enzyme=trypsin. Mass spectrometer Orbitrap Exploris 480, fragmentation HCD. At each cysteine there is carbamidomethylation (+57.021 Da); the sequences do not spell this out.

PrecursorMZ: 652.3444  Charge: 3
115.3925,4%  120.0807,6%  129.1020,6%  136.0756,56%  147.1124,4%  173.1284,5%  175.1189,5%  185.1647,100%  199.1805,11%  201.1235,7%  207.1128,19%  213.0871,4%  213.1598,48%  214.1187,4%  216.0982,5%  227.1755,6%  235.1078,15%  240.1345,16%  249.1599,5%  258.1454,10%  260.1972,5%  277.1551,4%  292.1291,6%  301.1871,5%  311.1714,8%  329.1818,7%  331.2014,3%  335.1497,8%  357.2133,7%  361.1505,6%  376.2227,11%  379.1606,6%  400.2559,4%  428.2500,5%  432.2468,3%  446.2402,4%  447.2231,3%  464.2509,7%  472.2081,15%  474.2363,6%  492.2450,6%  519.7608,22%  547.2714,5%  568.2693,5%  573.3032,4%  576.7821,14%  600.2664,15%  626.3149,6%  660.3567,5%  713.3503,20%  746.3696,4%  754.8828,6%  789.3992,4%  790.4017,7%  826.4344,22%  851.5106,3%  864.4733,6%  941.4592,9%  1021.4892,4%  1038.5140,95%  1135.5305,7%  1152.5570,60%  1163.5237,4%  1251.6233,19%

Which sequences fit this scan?
VIYAGSLVNPDILQHCR
Confidence: 99%
Alternatives: none

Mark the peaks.
Imm-Y = 136.0756 | internal SL-CO = 173.1284 | y1 = 175.1189 | a2 = 185.1647 | internal IL-CO = 199.1805 | internal SL = 201.1235 | internal YA-CO = 207.1128 | internal PD = 213.0871 | b2 = 213.1598 | internal VN = 214.1187 | internal AGS = 216.0982 | internal IL = 227.1755 | internal YA = 235.1078 | internal GSL-H2O = 240.1345 | internal IY-CO = 249.1599 | internal GSL = 258.1454 | internal IY = 277.1551 | internal YAG = 292.1291 | internal VNP = 311.1714 | internal AGSL = 329.1818 | y2 = 335.1497 | internal GSLV = 357.2133 | b3 = 376.2227 | internal YAGS = 379.1606 | y3 = 472.2081 | y8^2 = 519.7608 | y9-NH3^2 = 568.2693 | b6-H2O = 573.3032 | y9^2 = 576.7821 | y4 = 600.2664 | y10^2 = 626.3149 | y5 = 713.3503 | y13-NH3^2 = 746.3696 | y13^2 = 754.8828 | y14^2 = 790.4017 | y6 = 826.4344 | y7 = 941.4592 | y8-NH3 = 1021.4892 | y8 = 1038.5140 | y9-NH3 = 1135.5305 | y9 = 1152.5570 | y10 = 1251.6233